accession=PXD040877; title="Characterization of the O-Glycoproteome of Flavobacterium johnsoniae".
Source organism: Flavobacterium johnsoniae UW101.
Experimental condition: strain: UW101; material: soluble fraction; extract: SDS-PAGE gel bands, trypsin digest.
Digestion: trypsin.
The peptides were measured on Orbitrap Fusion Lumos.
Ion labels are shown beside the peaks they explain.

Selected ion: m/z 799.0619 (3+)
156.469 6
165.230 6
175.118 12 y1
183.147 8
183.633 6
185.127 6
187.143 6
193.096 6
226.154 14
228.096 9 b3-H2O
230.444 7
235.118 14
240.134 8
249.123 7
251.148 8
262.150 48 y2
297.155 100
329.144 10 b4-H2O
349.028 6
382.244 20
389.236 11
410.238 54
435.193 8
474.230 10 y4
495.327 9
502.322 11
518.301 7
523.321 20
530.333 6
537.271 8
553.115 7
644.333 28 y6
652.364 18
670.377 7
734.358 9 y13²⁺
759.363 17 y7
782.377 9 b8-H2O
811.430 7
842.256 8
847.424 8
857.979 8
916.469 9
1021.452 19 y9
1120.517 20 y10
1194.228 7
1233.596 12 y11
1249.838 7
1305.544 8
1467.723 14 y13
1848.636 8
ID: ASSTIENPKPHLVFDDGLPDSR
ID confidence: fairly high, 90%
Other possibilities: none found
Molecular formula: C104H163N29O36
Theoretical neutral mass: 2394.1816 Da
Precursor error: -7.4 ppm
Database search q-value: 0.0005
Protein's organism: Flavobacterium johnsoniae
Order not shown by the fragments: A1-K9, P10-H11, F14-D15, G17-L18, P19-D20